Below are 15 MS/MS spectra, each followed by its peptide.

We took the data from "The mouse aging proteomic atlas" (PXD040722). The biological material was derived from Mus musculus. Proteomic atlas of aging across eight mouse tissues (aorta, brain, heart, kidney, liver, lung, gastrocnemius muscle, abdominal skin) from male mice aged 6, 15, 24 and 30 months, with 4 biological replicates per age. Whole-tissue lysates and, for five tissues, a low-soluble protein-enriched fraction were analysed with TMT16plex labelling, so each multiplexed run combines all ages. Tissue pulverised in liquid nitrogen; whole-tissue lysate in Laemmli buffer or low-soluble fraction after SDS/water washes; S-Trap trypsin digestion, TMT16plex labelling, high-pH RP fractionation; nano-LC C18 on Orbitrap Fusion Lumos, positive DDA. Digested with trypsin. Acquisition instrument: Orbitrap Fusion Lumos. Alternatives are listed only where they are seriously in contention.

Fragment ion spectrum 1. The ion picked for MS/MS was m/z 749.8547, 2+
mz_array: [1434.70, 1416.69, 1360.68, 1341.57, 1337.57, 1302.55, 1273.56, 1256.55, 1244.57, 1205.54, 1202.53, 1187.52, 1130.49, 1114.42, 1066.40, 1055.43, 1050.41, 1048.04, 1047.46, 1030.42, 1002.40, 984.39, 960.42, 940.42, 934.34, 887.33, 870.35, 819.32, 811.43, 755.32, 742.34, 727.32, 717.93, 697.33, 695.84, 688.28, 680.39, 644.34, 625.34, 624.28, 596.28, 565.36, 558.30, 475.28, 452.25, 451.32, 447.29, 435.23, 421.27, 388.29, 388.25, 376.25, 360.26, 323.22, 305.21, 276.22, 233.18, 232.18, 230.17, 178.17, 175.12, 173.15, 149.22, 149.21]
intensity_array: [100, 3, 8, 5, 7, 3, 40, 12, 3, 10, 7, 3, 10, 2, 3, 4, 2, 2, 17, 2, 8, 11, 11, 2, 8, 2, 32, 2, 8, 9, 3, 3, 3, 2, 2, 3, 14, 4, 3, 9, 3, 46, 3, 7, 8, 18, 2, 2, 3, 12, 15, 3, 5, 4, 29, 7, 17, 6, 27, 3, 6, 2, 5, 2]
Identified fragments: y1+ at 451.32; y2+ at 565.36; y3+ at 680.39; y4+ at 811.43; y5+ at 960.42; y6+ at 1047.46; b1+ at 452.25; b3+ at 688.28; b4+ at 819.32; b5+ at 934.34; y6-NH3+ at 1030.42; b2-CH4SO+ at 475.28; b3-CH4SO+ at 624.28; b4-CH4SO+ at 755.32; b5-CH4SO+ at 870.35; b6-CH4SO+ at 984.39; intact tag at 305.21
Sequence: [+304.2071]-M[+15.9949]SC[+45.9877]MDNK[+304.2071] (90%)
Organism: Mus musculus | Measured neutral mass: 1497.695 Da

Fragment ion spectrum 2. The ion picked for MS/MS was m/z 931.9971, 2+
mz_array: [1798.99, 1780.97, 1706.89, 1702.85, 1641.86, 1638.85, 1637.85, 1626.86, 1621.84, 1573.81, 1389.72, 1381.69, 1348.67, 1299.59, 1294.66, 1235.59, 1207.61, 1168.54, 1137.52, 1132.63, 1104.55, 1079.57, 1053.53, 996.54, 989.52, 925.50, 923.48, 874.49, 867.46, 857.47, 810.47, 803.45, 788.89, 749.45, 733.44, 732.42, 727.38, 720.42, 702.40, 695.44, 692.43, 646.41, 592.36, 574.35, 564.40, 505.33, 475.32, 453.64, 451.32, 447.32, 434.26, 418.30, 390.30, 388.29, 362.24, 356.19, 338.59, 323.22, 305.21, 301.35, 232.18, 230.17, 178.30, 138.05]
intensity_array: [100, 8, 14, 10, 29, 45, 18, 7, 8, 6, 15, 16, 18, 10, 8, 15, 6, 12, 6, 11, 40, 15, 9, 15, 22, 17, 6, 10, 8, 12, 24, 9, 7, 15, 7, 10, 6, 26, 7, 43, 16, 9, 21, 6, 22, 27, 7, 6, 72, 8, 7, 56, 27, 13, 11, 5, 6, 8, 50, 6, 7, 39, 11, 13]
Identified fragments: y1+ at 451.32; y2+ at 564.40; y3+ at 695.44; y4+ at 810.47; y5+ at 925.50; y6+ at 996.54; b1+ at 418.30; b2+ at 505.33; b3+ at 592.36; b4+ at 720.42; b5+ at 867.46; b7+ at 1053.53; b8+ at 1168.54; b9+ at 1299.59; y7-CH4SO+ at 1079.57; y9-CH4SO+ at 1294.66; y10-CH4SO+ at 1381.69; b3-H2O+ at 574.35; b4-H2O+ at 702.40; b6-CH4SO+ at 874.49; b7-CH4SO+ at 989.52; b8-CH4SO+ at 1104.55; b9-CH4SO+ at 1235.59; b10-CH4SO+ at 1348.67; a1+ at 390.30; a4+ at 692.43; precursor-NH3++ at 923.48; intact tag at 305.21
Sequence: [+304.2071]-LSSQM[+15.9949]ADDMLK[+304.2071] (99%)
Organism: Mus musculus | Measured neutral mass: 1861.980 Da | Residues the ladder does not order: none

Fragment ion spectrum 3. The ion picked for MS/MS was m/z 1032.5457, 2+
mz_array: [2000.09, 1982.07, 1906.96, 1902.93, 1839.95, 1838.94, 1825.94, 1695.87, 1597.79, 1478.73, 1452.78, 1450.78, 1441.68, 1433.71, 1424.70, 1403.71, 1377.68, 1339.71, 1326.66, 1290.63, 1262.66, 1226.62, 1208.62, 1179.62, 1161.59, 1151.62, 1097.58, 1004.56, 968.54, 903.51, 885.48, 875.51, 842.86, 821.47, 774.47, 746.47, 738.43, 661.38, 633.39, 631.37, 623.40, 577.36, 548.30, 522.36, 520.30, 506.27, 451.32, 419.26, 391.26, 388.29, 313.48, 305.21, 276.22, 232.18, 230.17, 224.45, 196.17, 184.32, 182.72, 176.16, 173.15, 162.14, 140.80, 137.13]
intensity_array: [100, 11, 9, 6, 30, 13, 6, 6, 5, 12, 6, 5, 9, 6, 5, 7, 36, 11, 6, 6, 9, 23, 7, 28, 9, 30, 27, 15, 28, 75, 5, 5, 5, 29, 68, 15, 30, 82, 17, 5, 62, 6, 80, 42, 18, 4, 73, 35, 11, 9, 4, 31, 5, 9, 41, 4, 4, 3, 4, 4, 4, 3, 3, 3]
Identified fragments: y1+ at 451.32; y2+ at 522.36; y3+ at 623.40; y4+ at 738.43; y8+ at 1290.63; y9+ at 1403.71; b1+ at 419.26; b2+ at 548.30; b3+ at 661.38; b4+ at 774.47; b5+ at 903.51; b7+ at 1179.62; b8+ at 1326.66; b9+ at 1441.68; y5-CH4SO+ at 821.47; y6-CH4SO+ at 968.54; y7-CH4SO+ at 1097.58; y8-CH4SO+ at 1226.62; y9-CH4SO+ at 1339.71; y10-CH4SO+ at 1452.78; b8-CH4SO+ at 1262.66; b9-CH4SO+ at 1377.68; b10-CH4SO+ at 1478.73; a1+ at 391.26; a2+ at 520.30; a3+ at 633.39; a4+ at 746.47; a5+ at 875.51; a7+ at 1151.62; intact tag at 305.21
Sequence: [+304.2071]-NELLEEFM[+15.9949]DTAK[+304.2071] (99%)
Organism: Mus musculus | Measured neutral mass: 2063.077 Da | Residues the ladder does not order: E6-F7

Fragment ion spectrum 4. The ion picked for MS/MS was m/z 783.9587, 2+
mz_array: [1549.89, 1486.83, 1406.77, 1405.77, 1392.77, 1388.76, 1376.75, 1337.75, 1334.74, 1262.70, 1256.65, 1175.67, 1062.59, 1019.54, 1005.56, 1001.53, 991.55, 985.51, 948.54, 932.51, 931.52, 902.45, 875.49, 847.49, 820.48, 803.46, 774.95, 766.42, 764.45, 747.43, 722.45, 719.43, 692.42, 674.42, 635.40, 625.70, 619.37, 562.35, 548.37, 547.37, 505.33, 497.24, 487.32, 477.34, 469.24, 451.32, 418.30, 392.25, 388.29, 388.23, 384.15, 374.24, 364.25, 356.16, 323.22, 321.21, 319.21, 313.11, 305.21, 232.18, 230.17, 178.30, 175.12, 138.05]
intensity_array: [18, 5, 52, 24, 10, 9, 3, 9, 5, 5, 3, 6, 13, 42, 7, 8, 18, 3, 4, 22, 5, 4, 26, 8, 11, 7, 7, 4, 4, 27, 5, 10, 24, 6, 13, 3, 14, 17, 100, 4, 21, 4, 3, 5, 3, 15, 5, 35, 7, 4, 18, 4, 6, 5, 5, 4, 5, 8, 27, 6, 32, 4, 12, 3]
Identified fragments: y1+ at 451.32; y2+ at 548.37; y3+ at 635.40; y4+ at 692.42; y5+ at 820.48; y6+ at 948.54; y7+ at 1005.56; y8+ at 1062.59; y9+ at 1175.67; b1+ at 392.25; b2+ at 505.33; b3+ at 562.35; b4+ at 619.37; b5+ at 747.43; b6+ at 875.49; b7+ at 932.51; b8+ at 1019.54; y4-H2O+ at 674.42; y5-NH3+ at 803.46; y6-NH3+ at 931.52; b2-H2O+ at 487.32; b8-H2O+ at 1001.53; a1+ at 364.25; a2+ at 477.34; a5+ at 719.43; a6+ at 847.49; a8+ at 991.55; precursor-H2O++ at 774.95; intact tag at 305.21
Sequence: [+304.2071]-SLGGQQGSPK[+304.2071] (99%)
Organism: Mus musculus | Measured neutral mass: 1565.903 Da | Residues the ladder does not order: none

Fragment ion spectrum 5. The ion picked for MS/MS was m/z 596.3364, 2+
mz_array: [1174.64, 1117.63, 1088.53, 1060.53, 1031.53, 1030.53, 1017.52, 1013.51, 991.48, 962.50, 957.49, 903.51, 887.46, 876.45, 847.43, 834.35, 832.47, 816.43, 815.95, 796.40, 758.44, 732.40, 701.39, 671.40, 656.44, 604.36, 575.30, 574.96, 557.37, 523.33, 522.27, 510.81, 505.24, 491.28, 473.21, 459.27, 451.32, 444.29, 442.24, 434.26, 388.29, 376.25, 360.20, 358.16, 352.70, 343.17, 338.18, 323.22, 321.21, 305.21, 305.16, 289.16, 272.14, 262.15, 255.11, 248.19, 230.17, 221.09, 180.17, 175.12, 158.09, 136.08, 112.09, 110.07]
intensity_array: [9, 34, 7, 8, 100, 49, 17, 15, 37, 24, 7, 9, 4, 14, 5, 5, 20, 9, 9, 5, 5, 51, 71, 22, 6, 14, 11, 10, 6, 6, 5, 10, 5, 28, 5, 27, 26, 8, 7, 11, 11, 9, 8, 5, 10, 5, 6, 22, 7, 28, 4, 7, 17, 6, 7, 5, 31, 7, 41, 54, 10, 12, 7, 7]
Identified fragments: y1+ at 175.12; y2+ at 289.16; y3+ at 360.20; y4+ at 459.27; y6+ at 701.39; y7+ at 816.43; b1+ at 376.25; b2+ at 491.28; b3+ at 604.36; b5+ at 832.47; b6+ at 903.51; y1-NH3+ at 158.09; y2-NH3+ at 272.14; y3-NH3+ at 343.17; y4-NH3+ at 442.24; internal DLE at 358.16; immonium R-NH3 at 112.09; intact tag at 305.21
Sequence: [+304.2071]-ADLEVANR (99%)
Measured neutral mass: 1190.658 Da | Residues the ladder does not order: none

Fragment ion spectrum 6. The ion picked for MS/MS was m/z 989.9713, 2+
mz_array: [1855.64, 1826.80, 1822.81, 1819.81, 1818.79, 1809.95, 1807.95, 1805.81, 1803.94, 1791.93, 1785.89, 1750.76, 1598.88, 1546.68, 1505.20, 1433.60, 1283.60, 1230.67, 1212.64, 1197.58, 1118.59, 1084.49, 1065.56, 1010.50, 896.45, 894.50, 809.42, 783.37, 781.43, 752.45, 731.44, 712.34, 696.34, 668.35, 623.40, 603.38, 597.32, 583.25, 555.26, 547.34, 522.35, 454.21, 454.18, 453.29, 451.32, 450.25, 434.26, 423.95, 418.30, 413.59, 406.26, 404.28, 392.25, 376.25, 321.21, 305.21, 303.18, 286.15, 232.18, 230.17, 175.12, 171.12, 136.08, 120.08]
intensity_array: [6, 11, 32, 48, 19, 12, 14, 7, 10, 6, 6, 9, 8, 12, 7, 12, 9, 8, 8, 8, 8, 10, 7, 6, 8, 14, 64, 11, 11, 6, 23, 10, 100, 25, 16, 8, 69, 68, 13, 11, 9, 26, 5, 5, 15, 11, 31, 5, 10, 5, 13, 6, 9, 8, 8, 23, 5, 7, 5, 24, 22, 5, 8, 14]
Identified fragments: y1+ at 175.12; y2+ at 303.18; y3+ at 450.25; y4+ at 597.32; y5+ at 712.34; y10+ at 1283.60; b1+ at 434.26; b2+ at 547.34; b3+ at 696.34; b4+ at 783.37; b5+ at 896.45; b6+ at 1010.50; y2-NH3+ at 286.15; a1+ at 406.26; a3+ at 668.35; immonium F at 120.08; intact tag at 305.21
Sequence: [+304.2071]-ELC[+45.9877]SLNQEDFFQR (90%)
Organism: Mus musculus | Measured neutral mass: 1977.928 Da

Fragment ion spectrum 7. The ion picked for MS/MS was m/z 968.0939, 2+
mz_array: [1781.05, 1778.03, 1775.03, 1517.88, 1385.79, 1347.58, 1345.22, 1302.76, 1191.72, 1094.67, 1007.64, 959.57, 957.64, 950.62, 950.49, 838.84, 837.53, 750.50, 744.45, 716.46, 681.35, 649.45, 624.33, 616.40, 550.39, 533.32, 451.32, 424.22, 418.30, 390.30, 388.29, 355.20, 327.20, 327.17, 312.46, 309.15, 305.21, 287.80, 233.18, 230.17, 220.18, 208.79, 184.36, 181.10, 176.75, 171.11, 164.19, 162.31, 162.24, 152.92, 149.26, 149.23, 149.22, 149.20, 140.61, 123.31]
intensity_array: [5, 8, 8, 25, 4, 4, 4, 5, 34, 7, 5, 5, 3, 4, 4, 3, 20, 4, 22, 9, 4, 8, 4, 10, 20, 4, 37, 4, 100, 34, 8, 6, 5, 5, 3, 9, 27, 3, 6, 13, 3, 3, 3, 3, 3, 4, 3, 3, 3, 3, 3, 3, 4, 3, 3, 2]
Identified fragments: y1+ at 451.32; y2+ at 550.39; y3+ at 649.45; y4+ at 750.50; y5+ at 837.53; y6+ at 950.62; y7+ at 1007.64; y8+ at 1094.67; y9+ at 1191.72; y12+ at 1517.88; b1+ at 418.30; b3+ at 616.40; b4+ at 744.45; b11+ at 1385.79; y10-NH3+ at 1302.76; a1+ at 390.30; a4+ at 716.46; precursor-NH3++ at 959.57; internal GI at 171.11; internal PTQ-H2O at 309.15; internal PTQ at 327.17; internal PSGI at 355.20; internal PTQP at 424.22; intact tag at 305.21
Sequence: [+304.2071]-LPTQPSGISTVVK[+304.2071] (99%)
Organism: Mus musculus | Measured neutral mass: 1934.173 Da | Residues the ladder does not order: P2-T3

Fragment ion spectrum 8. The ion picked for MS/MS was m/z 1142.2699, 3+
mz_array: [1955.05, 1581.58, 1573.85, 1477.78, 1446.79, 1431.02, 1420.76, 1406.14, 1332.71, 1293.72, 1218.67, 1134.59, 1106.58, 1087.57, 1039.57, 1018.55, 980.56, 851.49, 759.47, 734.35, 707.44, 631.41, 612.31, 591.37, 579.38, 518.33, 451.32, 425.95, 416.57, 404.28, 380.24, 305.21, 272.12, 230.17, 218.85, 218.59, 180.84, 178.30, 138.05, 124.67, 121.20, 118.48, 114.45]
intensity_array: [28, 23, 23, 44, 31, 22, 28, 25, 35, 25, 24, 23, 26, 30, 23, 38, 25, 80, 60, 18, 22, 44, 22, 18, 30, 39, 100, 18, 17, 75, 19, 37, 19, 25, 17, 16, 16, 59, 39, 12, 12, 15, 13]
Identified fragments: y1+ at 451.32; y2+ at 579.38; y3+ at 707.44; y5+ at 851.49; b1+ at 404.28; b3+ at 518.33; b4+ at 631.41; b5+ at 759.47; b8+ at 1018.55; b10+ at 1218.67; b11+ at 1332.71; b13+ at 1573.85; b9-H2O+ at 1087.57; intact tag at 305.21
Sequence: [+304.2071]-VGGLQGSDSLNIQQNQTSGGSLQGSQQK[+304.2071] (90%)
Organism: Mus musculus | Measured neutral mass: 3423.788 Da | Residues the ladder does not order: G6-D8, S9-L10, I12-Q13, Q14-Q23, G24-S25

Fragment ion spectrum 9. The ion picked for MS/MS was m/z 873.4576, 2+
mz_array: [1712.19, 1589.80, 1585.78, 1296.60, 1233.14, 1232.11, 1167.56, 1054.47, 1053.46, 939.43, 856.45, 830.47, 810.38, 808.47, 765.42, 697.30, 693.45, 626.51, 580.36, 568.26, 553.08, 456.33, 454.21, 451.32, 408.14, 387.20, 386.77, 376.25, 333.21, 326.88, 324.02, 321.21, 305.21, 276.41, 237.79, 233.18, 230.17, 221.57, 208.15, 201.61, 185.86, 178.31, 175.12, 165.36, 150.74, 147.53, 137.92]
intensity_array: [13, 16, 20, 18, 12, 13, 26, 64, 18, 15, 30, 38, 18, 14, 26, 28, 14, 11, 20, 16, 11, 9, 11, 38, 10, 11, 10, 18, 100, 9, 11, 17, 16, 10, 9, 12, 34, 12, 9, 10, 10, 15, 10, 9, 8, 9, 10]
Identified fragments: y1+ at 451.32; y2+ at 580.36; y3+ at 693.45; y4+ at 808.47; b1+ at 454.21; b2+ at 568.26; b3+ at 697.30; b4+ at 810.38; b6+ at 1053.46; intact tag at 305.21
Sequence: [+304.2071]-C[+45.9877]NELQDIEK[+304.2071] (90%)
Measured neutral mass: 1744.901 Da

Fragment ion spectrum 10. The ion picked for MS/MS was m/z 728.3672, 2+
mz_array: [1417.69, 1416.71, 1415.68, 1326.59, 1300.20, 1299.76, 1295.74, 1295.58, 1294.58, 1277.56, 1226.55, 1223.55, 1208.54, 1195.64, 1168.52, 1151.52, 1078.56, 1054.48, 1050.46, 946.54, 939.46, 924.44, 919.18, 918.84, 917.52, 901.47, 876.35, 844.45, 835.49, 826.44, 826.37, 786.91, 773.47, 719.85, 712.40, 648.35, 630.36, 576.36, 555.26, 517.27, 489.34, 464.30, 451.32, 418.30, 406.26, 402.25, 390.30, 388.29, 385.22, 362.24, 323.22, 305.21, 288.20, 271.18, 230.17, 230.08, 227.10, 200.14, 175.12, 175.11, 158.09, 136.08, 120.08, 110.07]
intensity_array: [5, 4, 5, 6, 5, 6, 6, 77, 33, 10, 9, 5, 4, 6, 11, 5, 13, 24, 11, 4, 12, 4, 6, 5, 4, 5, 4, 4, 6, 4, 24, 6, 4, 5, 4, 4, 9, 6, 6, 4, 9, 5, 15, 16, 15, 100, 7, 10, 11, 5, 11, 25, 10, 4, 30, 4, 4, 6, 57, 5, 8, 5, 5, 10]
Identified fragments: y1+ at 175.12; y2+ at 288.20; y3+ at 402.25; y4+ at 517.27; y5+ at 630.36; y7+ at 844.45; y8+ at 901.47; y9+ at 1050.46; b1+ at 406.26; b2+ at 555.26; b5+ at 826.37; b6+ at 939.46; b7+ at 1054.48; b8+ at 1168.52; y1-NH3+ at 158.09; y2-NH3+ at 271.18; y3-NH3+ at 385.22; y6-NH3+ at 712.40; y7-H2O+ at 826.44; precursor-NH3++ at 719.85; internal DN at 230.08; intact tag at 305.21
Sequence: [+304.2071]-TC[+45.9877]GDVLDNLR (90%)
Organism: Mus musculus | Measured neutral mass: 1454.720 Da

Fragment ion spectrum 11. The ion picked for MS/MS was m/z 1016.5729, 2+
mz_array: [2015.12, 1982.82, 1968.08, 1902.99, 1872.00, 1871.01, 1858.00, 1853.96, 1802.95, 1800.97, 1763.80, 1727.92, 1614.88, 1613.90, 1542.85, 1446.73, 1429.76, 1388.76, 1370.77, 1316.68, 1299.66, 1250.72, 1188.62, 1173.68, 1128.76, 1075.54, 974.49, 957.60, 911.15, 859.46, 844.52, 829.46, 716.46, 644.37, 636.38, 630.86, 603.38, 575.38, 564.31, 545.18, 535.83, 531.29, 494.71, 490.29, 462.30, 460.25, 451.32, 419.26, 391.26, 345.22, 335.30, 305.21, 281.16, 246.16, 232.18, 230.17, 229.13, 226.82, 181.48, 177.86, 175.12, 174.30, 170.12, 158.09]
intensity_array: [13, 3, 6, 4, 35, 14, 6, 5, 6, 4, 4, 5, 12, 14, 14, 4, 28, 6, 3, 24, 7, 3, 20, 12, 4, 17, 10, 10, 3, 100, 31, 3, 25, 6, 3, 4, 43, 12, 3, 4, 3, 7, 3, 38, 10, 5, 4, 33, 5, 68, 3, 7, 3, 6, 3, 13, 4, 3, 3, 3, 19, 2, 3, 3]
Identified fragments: y1+ at 175.12; y2+ at 246.16; y3+ at 345.22; y4+ at 460.25; y5+ at 531.29; y6+ at 644.37; y8+ at 859.46; y9+ at 974.49; y10+ at 1075.54; y11+ at 1188.62; y12+ at 1316.68; y13+ at 1429.76; y14+ at 1542.85; b1+ at 419.26; b2+ at 490.29; b3+ at 603.38; b4+ at 716.46; b5+ at 844.52; b6+ at 957.60; b8+ at 1173.68; y1-NH3+ at 158.09; y2-NH3+ at 229.13; y12-NH3+ at 1299.66; b10-H2O+ at 1370.77; a1+ at 391.26; a2+ at 462.30; a3+ at 575.38; intact tag at 305.21
Sequence: [+304.2071]-NALLQLTDSQIADVAR (99%)
Organism: Mus musculus | Measured neutral mass: 2031.131 Da | Residues the ladder does not order: S9-Q10

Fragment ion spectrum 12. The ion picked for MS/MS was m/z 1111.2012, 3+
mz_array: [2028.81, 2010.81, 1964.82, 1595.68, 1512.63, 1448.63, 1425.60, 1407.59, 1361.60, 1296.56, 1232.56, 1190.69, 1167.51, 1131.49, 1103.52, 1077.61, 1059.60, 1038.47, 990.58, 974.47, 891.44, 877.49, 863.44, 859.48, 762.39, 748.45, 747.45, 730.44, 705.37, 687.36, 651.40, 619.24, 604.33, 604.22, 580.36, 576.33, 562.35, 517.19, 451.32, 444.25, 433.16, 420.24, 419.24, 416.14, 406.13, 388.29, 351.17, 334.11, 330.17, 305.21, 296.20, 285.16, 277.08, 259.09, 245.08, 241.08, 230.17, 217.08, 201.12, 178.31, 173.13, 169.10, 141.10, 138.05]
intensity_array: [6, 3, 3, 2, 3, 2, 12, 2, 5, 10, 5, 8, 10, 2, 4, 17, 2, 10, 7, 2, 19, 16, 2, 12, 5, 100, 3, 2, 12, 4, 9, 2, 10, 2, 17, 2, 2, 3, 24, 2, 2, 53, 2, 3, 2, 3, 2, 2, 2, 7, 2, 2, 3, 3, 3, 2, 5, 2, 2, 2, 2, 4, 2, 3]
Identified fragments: y1+ at 451.32; y2+ at 580.36; y3+ at 651.40; y4+ at 748.45; y5+ at 877.49; y6+ at 990.58; y7+ at 1077.61; y8+ at 1190.69; b1+ at 420.24; b3+ at 604.33; b4+ at 705.37; b5+ at 762.39; b6+ at 891.44; b7+ at 1038.47; b8+ at 1167.51; b9+ at 1296.56; b10+ at 1425.60; b11+ at 1512.63; b16+ at 2028.81; y2-H2O+ at 562.35; y4-H2O+ at 730.44; y5-H2O+ at 859.48; y7-H2O+ at 1059.60; b4-H2O+ at 687.36; b7-CH4SO+ at 974.47; b8-CH4SO+ at 1103.52; b9-CH4SO+ at 1232.56; b10-CH4SO+ at 1361.60; b10-H2O+ at 1407.59; b11-CH4SO+ at 1448.63; b12-H2O+ at 1595.68; b16-CH4SO+ at 1964.82; b16-H2O+ at 2010.81; a3+ at 576.33; a6+ at 863.44; internal PA-CO at 141.10; internal PA at 169.10; internal LS-CO at 173.13; internal LS at 201.12; internal ES at 217.08; internal EE-H2O at 241.08; internal DE at 245.08; internal EE at 259.09; internal EM[+15.9949] at 277.08; internal NGL at 285.16; internal SLE at 330.17; internal GEM[+15.9949] at 334.11; internal EM[+15.9949]E at 406.13; internal DENG at 416.14; internal ESTD at 433.16; internal PSTGEM[+15.9949] at 619.24; intact tag at 305.21
Sequence: [+304.2071]-DPSTGEM[+15.9949]EEESTDENGLLSLEPAEK[+304.2071] (99%)
Organism: Mus musculus | Measured neutral mass: 3330.582 Da | Residues the ladder does not order: P2-S3, T12-G16

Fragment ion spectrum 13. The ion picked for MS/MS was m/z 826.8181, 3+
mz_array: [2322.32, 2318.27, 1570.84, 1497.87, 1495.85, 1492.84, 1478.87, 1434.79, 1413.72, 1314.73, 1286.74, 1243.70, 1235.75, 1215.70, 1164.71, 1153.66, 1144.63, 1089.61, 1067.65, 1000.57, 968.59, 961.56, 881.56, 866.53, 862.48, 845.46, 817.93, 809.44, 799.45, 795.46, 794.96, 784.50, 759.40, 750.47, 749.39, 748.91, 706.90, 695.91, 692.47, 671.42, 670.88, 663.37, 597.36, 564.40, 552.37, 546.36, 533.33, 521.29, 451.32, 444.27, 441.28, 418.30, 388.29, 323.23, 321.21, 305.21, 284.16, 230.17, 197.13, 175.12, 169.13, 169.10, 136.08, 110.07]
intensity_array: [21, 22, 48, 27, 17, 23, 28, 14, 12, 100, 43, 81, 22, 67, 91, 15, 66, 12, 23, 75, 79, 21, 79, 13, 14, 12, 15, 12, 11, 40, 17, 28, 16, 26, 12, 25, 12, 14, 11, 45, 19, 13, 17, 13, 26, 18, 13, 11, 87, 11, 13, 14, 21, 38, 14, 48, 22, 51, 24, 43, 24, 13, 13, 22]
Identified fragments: y1+ at 175.12; y7+ at 671.42; y8+ at 784.50; y9+ at 881.56; y9++ at 441.28; y10+ at 968.59; y11+ at 1067.65; y12+ at 1164.71; y13+ at 1235.75; y16+ at 1478.87; b6+ at 1000.57; b8+ at 1144.63; b9+ at 1243.70; b10+ at 1314.73; b13++ at 799.45; b12-H2O+ at 1492.84; a9+ at 1215.70; a10+ at 1286.74; internal AP at 169.10; internal PV-CO at 169.13; internal PV at 197.13; internal PVS at 284.16; intact tag at 305.21
Sequence: [+304.2071]-VREPVDSGVAPVSPLGGGVILR (90%)
Organism: Mus musculus | Measured neutral mass: 2477.432 Da | Residues the ladder does not order: V1-D6, S7-G8, G16-L21

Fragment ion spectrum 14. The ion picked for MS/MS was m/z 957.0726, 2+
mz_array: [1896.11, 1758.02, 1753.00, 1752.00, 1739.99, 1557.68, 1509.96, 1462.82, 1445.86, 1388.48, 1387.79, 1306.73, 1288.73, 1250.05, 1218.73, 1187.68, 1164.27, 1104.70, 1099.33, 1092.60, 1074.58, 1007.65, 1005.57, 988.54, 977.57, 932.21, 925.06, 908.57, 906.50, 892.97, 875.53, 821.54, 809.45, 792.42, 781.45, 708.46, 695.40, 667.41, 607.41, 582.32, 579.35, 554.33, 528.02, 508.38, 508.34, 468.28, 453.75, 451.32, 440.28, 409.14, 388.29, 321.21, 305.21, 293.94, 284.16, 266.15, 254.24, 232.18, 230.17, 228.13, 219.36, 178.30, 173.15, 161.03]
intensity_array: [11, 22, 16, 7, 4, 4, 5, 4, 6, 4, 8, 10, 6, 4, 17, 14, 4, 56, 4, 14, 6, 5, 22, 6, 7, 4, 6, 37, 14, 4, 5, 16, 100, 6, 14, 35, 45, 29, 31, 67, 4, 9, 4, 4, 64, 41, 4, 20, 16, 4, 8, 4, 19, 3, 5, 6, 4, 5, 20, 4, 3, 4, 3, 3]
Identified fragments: y1+ at 451.32; y2+ at 508.34; y3+ at 607.41; y4+ at 708.46; y5+ at 821.54; y6+ at 908.57; y7+ at 1007.65; y8+ at 1104.70; y9+ at 1218.73; y11+ at 1445.86; b1+ at 468.28; b2+ at 582.32; b3+ at 695.40; b4+ at 809.45; b5+ at 906.50; b6+ at 1005.57; b7+ at 1092.60; b9+ at 1306.73; b11+ at 1462.82; b4-NH3+ at 792.42; b6-NH3+ at 988.54; b7-H2O+ at 1074.58; b8-H2O+ at 1187.68; b9-H2O+ at 1288.73; b10-H2O+ at 1387.79; a1+ at 440.28; a2+ at 554.33; a3+ at 667.41; a4+ at 781.45; a6+ at 977.57; internal NI at 228.13; internal PVS-H2O at 266.15; internal PVS at 284.16; intact tag at 305.21
Sequence: [+304.2071]-YNINPVSLTVGK[+304.2071] (99%)
Organism: Mus musculus | Measured neutral mass: 1912.131 Da | Residues the ladder does not order: none

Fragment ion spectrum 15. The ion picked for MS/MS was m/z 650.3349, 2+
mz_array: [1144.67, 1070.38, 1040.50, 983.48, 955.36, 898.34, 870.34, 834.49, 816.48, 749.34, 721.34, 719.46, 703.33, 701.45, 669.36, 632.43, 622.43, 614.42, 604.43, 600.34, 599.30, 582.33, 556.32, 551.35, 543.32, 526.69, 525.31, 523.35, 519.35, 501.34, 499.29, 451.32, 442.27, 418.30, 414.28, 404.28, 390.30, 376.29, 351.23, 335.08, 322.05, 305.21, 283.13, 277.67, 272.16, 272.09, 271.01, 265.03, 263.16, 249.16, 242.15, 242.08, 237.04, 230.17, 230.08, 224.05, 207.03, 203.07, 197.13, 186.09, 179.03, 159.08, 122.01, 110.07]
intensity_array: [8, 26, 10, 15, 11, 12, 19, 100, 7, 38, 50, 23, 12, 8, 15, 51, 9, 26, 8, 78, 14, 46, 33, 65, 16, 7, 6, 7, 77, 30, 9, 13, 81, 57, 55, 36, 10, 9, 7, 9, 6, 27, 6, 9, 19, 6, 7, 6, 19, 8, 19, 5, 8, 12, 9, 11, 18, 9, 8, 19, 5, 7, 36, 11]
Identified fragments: b1+ at 418.30; b2+ at 519.35; b3+ at 632.43; b4+ at 719.46; b5+ at 834.49; b6+ at 983.48; b7+ at 1040.50; y2-H2O+ at 242.15; b2-H2O+ at 501.34; b3-H2O+ at 614.42; b4-H2O+ at 701.45; b5-H2O+ at 816.48; a1+ at 390.30; a3+ at 604.43; internal DC[+45.9877]G at 322.05; internal C[+45.9877]GQ at 335.08; intact tag at 305.21
Sequence: [+304.2071]-ITISDC[+45.9877]GQL (90%)
Organism: Mus musculus | Measured neutral mass: 1298.655 Da